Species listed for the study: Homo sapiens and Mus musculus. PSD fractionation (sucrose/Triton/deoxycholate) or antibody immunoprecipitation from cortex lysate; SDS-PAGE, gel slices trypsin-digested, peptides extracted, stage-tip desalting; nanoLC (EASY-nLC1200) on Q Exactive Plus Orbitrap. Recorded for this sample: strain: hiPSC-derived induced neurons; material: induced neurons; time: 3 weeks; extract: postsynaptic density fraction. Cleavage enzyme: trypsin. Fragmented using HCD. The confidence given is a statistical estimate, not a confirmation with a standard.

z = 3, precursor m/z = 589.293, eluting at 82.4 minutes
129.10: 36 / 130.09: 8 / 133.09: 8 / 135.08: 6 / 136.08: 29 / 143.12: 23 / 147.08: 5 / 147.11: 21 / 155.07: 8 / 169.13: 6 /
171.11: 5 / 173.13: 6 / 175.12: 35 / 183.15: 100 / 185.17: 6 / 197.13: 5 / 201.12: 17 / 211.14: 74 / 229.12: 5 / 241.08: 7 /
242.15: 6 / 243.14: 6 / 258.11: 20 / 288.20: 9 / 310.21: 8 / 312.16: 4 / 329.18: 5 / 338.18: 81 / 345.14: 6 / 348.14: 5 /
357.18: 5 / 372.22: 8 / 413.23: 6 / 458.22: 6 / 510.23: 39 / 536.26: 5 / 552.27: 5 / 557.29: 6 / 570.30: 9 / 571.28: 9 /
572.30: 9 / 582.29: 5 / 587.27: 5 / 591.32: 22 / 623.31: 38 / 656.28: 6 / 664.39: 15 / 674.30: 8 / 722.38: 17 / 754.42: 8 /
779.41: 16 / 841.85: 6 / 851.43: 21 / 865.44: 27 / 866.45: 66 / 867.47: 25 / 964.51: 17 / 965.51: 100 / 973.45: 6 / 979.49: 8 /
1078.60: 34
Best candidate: QSELESIQEVLGDYR
Estimated probability: 98%
PTMs: none
Molecular formula: C75H120N20O29
Bonds covered: 11 of 14
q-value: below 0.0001
Species: Homo sapiens
Precursor neutral mass: 1764.857 Da
Order not shown by the fragments: Q1-E3, G12-D13
Fragment ions: 175.12 (y1), 338.18 (y2), 510.23 (y4), 623.31 (y5), 312.16 (y5 2+), 722.38 (y6), 851.43 (y7), 979.49 (y8), 345.14 (b3), 458.22 (b4), 587.27 (b5), 674.30 (b6), 656.28 (b6-H2O), 329.18 (internal SIQ), 357.18 (internal QEV), 136.08 (immonium Y)